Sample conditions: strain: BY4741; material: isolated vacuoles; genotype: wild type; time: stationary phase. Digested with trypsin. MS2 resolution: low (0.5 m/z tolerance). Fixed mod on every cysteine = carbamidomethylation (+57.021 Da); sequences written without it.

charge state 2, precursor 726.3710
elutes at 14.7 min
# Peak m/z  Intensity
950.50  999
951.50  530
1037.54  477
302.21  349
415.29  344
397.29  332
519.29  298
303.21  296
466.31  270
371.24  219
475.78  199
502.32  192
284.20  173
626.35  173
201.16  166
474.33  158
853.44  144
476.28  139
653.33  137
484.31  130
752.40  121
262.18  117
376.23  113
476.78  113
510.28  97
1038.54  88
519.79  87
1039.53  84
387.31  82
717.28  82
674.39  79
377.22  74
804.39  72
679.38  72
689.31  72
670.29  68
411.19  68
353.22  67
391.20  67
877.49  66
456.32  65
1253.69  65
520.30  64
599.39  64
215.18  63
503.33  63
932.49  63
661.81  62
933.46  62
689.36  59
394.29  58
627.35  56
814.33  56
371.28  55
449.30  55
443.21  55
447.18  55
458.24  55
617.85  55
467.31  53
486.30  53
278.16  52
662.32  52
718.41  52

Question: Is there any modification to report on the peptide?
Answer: Nope.

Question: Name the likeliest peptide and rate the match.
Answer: SITLSPTVNYNDK
Est. probability: 99%

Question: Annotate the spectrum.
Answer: 201.16 b(2) | 262.18 y(2) | 284.20 b(3)-H2O | 302.21 b(3) | 376.23 y(3) | 387.31 a(4) | 397.29 b(4)-H2O | 415.29 b(4) | 474.33 a(5) | 475.78 y(8)^2 | 484.31 b(5)-H2O | 502.32 b(5) | 503.33 b(5) M+1 | 510.28 y(9)-H2O^2 | 519.29 y(9)^2 | 599.39 b(6) | 626.35 y(11)^2 | 653.33 y(5) | 717.28 precursor-H2O^2 | 752.40 y(6) | 853.44 y(7) | 932.49 y(8)-H2O | 950.50 y(8) | 951.50 y(8) M+1 | 1037.54 y(9) | 1038.54 y(9) M+1